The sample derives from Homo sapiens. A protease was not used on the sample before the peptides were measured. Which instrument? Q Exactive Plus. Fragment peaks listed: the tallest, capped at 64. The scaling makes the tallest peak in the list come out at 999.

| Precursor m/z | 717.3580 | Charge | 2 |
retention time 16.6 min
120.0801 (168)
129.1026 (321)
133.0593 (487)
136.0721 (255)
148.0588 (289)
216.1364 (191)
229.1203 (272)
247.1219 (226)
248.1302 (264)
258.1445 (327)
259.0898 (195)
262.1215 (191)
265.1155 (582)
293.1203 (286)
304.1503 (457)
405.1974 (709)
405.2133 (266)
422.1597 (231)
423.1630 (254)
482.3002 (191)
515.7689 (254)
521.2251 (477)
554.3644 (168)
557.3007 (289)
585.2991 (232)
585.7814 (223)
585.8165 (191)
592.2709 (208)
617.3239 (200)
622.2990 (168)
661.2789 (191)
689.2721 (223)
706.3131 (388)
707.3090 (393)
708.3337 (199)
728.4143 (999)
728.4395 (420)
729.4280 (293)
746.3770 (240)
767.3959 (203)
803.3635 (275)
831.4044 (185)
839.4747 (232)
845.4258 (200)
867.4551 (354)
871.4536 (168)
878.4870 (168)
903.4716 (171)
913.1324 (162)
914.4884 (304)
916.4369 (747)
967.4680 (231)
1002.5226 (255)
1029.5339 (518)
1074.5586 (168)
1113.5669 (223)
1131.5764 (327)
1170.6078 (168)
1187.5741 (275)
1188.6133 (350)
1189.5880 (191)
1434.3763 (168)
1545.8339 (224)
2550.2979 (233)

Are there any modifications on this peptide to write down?
None to report.

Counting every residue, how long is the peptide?
The peptide is 13 residues long.

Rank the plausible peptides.
YEEVANPLLTGVE, probability 99%

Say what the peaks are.
148.0588 -> y1; 229.1203 -> y2-H2O; 258.1445 -> internal-TGV; 265.1155 -> a2; 304.1503 -> y3; 405.1974 -> y4; 422.1597 -> b3; 482.3002 -> internal-PLLTG; 521.2251 -> b4; 592.2709 -> b5; 689.2721 -> b6-NH3; 706.3131 -> b6; 728.4143 -> y7; 803.3635 -> b7; 916.4369 -> b8; 1029.5339 -> b9; 1113.5669 -> b10-NH3; 1187.5741 -> b11

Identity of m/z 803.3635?
You are looking at b7 at m/z 803.3635, which corresponds to the first 7 residues (YEEVANP), charge 1+.